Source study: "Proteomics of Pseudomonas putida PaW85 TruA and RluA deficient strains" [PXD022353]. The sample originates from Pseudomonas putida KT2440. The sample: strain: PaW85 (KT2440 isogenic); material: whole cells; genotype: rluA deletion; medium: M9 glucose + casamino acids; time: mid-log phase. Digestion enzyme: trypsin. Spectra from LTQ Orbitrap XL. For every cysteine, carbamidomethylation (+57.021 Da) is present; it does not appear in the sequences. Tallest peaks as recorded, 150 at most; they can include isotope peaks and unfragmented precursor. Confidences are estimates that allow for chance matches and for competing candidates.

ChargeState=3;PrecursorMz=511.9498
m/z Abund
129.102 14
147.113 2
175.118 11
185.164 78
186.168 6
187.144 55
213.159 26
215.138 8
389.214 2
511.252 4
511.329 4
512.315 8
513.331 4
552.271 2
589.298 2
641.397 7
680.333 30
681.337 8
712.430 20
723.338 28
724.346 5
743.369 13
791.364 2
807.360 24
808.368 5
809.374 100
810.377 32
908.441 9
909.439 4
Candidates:
  KIATVAGAVGGGYAGNK, 90%
PTMs: none
Chemical formula: C67H112N20O21
Monoisotopic mass: 1532.8311 Da
Precursor error: -2.3 ppm
Matched intensity: 15%
Cleavages seen: 6 of 16
Protein match: Regulator of flagellation (ycfJ, Q88PL3)
Location: 95-111
Organism: Pseudomonas putida
Neutral mass: 1532.828 Da
Order taken from the database: K1-G7, A14-N16
Ions assigned:
- 129.102: y1-H2O+
- 147.113: y1+
- 389.214: y4+
- 552.271: y5+
- 641.397: b7+
- 712.430: b8+
- 723.338: y8+
- 724.346: y8+ M+1